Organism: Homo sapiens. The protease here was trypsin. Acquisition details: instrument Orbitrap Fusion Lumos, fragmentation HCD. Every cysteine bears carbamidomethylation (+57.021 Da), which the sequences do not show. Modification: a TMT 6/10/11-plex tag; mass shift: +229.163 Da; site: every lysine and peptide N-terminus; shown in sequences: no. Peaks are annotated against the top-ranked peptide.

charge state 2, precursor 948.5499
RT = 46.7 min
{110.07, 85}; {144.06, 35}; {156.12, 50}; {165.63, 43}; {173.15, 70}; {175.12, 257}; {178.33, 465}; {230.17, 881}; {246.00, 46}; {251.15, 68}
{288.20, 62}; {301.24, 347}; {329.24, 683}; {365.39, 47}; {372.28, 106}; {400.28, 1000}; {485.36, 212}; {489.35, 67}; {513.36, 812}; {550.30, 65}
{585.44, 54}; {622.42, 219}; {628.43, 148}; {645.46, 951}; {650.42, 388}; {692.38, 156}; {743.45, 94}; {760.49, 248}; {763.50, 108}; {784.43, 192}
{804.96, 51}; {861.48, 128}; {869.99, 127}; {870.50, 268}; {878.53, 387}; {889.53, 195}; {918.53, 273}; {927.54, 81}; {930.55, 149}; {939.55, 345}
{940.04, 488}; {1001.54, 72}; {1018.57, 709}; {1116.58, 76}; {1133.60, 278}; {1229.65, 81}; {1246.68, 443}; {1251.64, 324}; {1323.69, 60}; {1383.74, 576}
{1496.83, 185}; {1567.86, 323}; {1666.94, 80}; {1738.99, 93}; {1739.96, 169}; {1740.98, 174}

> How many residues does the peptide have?
The peptide has 12 residues.

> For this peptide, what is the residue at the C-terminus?
That is arginine (R).

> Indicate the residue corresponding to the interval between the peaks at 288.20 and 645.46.
The spacing comes out at 357.26. That corresponds to lysine (K) with a TMT 6/10/11-plex tag, residue mass 357.26.

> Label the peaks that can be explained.
mz,ion
175.12,y1 +R
288.20,y2 +L
645.46,y3 +K
760.49,y4 +D
889.53,y5 +E
1018.57,y6 +E
1133.60,y7 +D
1246.68,y8 +L
1383.74,y9 +H
692.38,y9++
1496.83,y10 +L
1567.86,y11 +A
784.43,y11++
329.24,b1 +V
400.28,b2 +A
513.36,b3 +L
650.42,b4 +H
763.50,b5 +L
878.53,b6 +D
1251.64,b9 +EED
628.43,y3-NH3
743.45,y4-NH3
1001.54,y6-NH3
1116.58,y7-NH3
1229.65,y8-NH3
301.24,a1
372.28,a2
485.36,a3
622.42,a4
939.55,parent-H2O++
940.04,parent-NH3++
251.15,internal LH
110.07,immonium H
230.17,whole tag

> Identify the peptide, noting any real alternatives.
{"VALHLDEEDKLR": "99%"}